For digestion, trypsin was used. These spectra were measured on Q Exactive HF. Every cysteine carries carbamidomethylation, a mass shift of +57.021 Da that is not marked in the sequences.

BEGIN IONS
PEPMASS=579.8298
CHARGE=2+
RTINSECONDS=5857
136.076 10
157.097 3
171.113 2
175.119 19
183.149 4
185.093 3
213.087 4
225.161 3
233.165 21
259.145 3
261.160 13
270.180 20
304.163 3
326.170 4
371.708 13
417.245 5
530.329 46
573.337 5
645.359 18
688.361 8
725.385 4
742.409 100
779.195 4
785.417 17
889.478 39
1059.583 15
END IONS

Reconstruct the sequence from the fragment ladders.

Given a precursor m/z of 579.8298 and a charge of 2+, the neutral mass equals 1157.645 Da.

Series: y; read from: C-terminus; start: water plus a proton (19.018):
y1 175.119: +156.101 = R
y2 304.163: +129.044 = E
y4 530.329: +226.166 = possibly L/I + L/I
y5 645.359: +115.030 = D
y7 889.478: +244.119 = a gap consistent with F + P, or L/I + M
y9 1059.583: +170.105 = a gap consistent with A + V, or G + L/I
Mass difference, last y ion to MH+: 99.07 = V

The b series is read from the N-terminus and starts from a proton (1.007):
b 157.097: +156.090 = a gap consistent with R, or G + V
b 270.180: +113.083 = L/I
b 417.245: +147.065 = F
b 742.409: +325.164 = an unassigned stretch
Remainder from the last b ion to MH+ minus water: 398.23 = an unassigned stretch

The complement of y 1059.583 lies 57.02 from b 157.097: G
The complement of y 645.359 lies 97.06 from b 417.245: P
The complement of y 530.329 lies 113.08 from b 742.409: L/I
The complement of y 304.163 lies 113.09 from b 742.409: L/I

The peptide in the match is VGIFPDILER, at 1157.644 Da by calculation. The mass differences alone cannot distinguish L from I.

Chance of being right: 0.99
Labelled peaks: 157.097 [b2] | 171.113 [internal GI] | 175.119 [y1] | 185.093 [internal PD-CO] | 213.087 [internal PD] | 233.165 [internal IF-CO] | 261.160 [internal IF] | 270.180 [b3] | 304.163 [y2] | 326.170 [internal PDI] | 371.708 [y6²⁺] | 417.245 [b4] | 530.329 [y4] | 645.359 [y5] | 725.385 [y6-NH3] | 742.409 [b7] | 889.478 [y7] | 1059.583 [y9]